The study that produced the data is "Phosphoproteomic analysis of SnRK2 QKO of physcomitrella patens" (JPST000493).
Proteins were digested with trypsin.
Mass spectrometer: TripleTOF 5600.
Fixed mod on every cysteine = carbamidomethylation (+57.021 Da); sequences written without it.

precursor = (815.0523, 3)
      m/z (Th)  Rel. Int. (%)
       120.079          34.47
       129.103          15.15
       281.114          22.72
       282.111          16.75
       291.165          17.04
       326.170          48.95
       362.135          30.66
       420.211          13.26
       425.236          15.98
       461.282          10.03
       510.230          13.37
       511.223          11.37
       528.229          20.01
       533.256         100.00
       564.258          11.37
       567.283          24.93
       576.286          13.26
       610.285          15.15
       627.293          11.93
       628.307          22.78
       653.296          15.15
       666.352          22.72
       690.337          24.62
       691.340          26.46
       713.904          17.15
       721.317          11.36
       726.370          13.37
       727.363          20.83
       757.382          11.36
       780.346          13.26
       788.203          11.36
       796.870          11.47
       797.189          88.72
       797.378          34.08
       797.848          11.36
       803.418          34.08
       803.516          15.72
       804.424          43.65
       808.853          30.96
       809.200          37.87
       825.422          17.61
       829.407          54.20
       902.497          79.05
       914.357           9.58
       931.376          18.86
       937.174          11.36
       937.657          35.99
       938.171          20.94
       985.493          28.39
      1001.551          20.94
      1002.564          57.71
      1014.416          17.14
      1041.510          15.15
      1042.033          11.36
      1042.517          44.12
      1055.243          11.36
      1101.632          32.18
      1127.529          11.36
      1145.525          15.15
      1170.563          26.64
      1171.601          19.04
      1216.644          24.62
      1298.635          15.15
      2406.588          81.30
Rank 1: DVM(ox)PDNTAATLQQGGVYVFEGSK, 99%
Theoretical neutral mass: 2442.1373 Da
Matched intensity: 24%
Bond coverage: 11 of 22
Observed mass: 2442.135 Da
Order not fixed by the main ion series: D1-M3, P4-A9, T10-L11, G15-V16, G21-K23
Peak assignments: 120.08 [imm(F)] | 129.10 [y1-H2O] | 291.17 [y3] | 362.14 [b3] | 420.21 [y4] | 567.28 [y5] | 666.35 [y6] | 829.41 [y7] | 914.36 [b9-NH3] | 931.38 [b9] | 985.49 [y9] | 1014.42 [b10-H2O] | 1041.51 [y20 2+] | 1042.52 [y10] | 1145.53 [b11] | 1170.56 [y11] | 1298.64 [y12]